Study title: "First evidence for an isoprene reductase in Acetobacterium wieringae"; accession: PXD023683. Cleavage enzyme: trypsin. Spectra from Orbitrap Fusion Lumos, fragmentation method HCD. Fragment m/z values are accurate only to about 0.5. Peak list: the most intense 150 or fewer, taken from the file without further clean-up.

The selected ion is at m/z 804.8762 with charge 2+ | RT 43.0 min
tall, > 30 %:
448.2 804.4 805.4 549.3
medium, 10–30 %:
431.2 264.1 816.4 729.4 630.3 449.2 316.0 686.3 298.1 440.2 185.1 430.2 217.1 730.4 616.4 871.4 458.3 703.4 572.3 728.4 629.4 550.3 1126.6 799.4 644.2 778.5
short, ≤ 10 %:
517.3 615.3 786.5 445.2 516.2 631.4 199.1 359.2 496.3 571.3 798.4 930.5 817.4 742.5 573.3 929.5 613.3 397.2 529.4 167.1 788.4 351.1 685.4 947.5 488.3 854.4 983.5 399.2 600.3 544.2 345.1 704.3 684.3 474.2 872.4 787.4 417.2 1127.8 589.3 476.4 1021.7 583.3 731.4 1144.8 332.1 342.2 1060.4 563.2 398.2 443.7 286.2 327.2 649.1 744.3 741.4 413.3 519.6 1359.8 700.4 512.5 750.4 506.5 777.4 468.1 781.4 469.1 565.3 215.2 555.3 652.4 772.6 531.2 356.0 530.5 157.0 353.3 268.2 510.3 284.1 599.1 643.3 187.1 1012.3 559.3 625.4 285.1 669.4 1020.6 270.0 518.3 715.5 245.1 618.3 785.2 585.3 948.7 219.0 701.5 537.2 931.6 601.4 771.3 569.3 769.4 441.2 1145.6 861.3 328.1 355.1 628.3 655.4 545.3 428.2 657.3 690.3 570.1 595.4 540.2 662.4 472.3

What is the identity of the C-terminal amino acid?
N = asparagine.

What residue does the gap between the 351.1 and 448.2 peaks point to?
Peak-to-peak difference 97.1; matches proline (P), residue mass 97.1.

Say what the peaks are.
y2 264.1, y3 351.1, y4 448.2, y5 549.3, y6 662.4, y9 1020.6, b2 217.1, b4 345.1, b5 458.3, b6 589.3, b7 703.4, b8 816.4, b9 947.5, b10 1060.4, y4-NH3 431.2, y5-H2O 531.2, y6-H2O 644.2, b2-H2O 199.1, b3-H2O 270.0, b4-H2O 327.2, b5-H2O 440.2, b6-H2O 571.3, b7-H2O 685.4, b7-NH3 686.3, b8-H2O 798.4, b8-NH3 799.4, b9-H2O 929.5, b9-NH3 930.5, y4-H2O or a5 430.2, b5-H2O isotope 441.2, y4 isotope 449.2, y5 isotope 550.3, b8 isotope 817.4, b9-NH3 isotope 931.6

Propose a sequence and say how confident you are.
SEAGLMNLMLTPSMN - very high, 99%

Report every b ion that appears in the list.
b2, b4, b5, b6, b7, b8, b9 and b10.

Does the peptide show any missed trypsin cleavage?
None.

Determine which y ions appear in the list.
y2, y3, y4, y5, y6 and y9.